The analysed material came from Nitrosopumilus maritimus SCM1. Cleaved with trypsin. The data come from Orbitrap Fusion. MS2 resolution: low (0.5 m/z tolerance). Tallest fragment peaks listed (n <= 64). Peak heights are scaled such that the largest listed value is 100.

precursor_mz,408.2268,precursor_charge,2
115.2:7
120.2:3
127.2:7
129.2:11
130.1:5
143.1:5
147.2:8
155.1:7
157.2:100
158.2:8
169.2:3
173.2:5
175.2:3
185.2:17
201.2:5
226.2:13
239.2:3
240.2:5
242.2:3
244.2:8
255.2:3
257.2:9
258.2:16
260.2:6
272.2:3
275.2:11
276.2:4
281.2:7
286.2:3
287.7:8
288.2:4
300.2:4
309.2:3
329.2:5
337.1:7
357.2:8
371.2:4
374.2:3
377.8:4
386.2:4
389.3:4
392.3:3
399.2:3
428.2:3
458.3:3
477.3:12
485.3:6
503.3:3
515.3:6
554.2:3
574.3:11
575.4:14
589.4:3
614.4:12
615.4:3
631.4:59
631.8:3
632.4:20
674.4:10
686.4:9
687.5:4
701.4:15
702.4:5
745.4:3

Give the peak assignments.
147.2  y1 +K
275.2  y2 +Q
477.3  y4 +AM
574.3  y5 +P
287.7  y5(2+)
631.4  y6 +G
185.2  b2 +AI
242.2  b3 +G
129.2  y1-18
257.2  y2-18
258.2  y2-17
389.3  y3-17
614.4  y6-17
392.3  b5-18
157.2  a2
615.4  y6-17 isotope

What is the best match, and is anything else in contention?
1) AIGPAMQK: 0.99

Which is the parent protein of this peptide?
UspA domain protein (Nmar_1768, A9A3W4), residues 66 to 73 (other genes whose proteins hold it: 1).

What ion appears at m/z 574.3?
What appears at m/z 574.3 is y5, namely the last 5 residues (PAMQK), charge 1+.

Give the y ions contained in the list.
y1, y2, y4, y5 and y6.

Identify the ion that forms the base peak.
That peak, m/z 157.2, is a2: the first 2 residues (AI), charge 1+, minus CO.